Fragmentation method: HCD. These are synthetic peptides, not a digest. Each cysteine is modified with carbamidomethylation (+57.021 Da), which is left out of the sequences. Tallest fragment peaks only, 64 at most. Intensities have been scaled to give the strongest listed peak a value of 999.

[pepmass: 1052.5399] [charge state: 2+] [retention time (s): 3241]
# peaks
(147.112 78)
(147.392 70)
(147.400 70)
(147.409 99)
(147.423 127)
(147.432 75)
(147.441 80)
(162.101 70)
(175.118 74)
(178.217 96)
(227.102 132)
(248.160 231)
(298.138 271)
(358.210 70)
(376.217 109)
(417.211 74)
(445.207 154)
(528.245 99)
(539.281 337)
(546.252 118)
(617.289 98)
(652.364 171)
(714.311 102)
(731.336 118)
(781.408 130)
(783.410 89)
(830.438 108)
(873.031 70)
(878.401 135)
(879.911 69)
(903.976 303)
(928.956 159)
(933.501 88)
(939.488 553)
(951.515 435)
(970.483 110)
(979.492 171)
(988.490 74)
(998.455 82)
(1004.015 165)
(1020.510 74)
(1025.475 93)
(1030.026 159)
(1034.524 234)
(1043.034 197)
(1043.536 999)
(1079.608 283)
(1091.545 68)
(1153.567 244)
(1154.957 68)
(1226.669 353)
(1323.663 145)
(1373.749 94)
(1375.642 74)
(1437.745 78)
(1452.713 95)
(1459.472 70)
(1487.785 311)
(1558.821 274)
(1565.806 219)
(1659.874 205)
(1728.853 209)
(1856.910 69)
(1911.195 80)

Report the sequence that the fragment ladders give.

Precursor m/z 1052.5399, charge 2+, neutral mass 2103.065 Da.

y series read C-terminus first; origin at water plus a proton (19.018):
y1 147.112: +128.094 = K
y2 248.160: +101.048 = T
y3 376.217: +128.057 = Q
y4 539.281: +163.064 = Y
y5 652.364: +113.083 = L/I
y6 781.408: +129.044 = E
y8 951.515: +170.107 = perhaps A + V, or G + L/I (order unknown)
y9 1079.608: +128.093 = K
y10 1226.669: +147.061 = F
y11 1373.749: +147.080 = F
y12 1487.785: +114.036 = N
y13 1558.821: +71.036 = A
y14 1659.874: +101.053 = T
From the last y ion to the whole peptide (MH+): 444.20 = residues left unassigned

b ions read from the N-terminal end; the starting point is a proton (1.007):
b2 227.102: +226.095 = perhaps E + P (order unknown)
b3 298.138: +71.036 = A
b4 445.207: +147.069 = F
b5 546.252: +101.045 = T
b6 617.289: +71.037 = A
b7 731.336: +114.047 = N
b8 878.401: +147.065 = F
b9 1025.475: +147.074 = F
b10 1153.567: +128.092 = K
b12 1323.663: +170.096 = perhaps A + V, or G + L/I (order unknown)
b13 1452.713: +129.050 = E
b14 1565.806: +113.093 = L/I
b15 1728.853: +163.047 = Y
b16 1856.910: +128.057 = Q
(MH+ - H2O) less the final b ion: 229.15 = perhaps K + T (order unknown)

Putting the steps together: <gap 226.095>AFTANFFK<gap 170.096>ELYQTK. This is not a full sequence. L is written for L/I.

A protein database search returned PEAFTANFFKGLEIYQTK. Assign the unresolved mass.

The gap of 226.095 is PE, calculated 226.095.
The gap of 170.096 is GL, calculated 170.106.
Calculated mass 2103.068 Da; observed 2103.065 Da.

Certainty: 99%
Assigned peaks:
- 147.11: y1
- 248.16: y2
- 376.22: y3
- 539.28: y4
- 652.36: y5
- 781.41: y6
- 951.52: y8
- 1079.61: y9
- 1226.67: y10
- 1373.75: y11
- 1487.79: y12
- 1558.82: y13
- 1659.87: y14
- 830.44: y14(2+)
- 903.98: y15(2+)
- 939.49: y16(2+)
- 1004.02: y17(2+)
- 227.10: b2
- 298.14: b3
- 445.21: b4
- 546.25: b5
- 617.29: b6
- 731.34: b7
- 878.40: b8
- 1025.48: b9
- 1153.57: b10
- 1323.66: b12
- 1452.71: b13
- 1565.81: b14
- 783.41: b14(2+)
- 1728.85: b15
- 1856.91: b16
- 928.96: b16(2+)
- 979.49: b17(2+)
- 358.21: y3-18
- 933.50: y8-18
- 528.25: b5-18
- 714.31: b7-17
- 970.48: b17-18(2+)
- 417.21: a4
- 1043.54: parent-18(2+)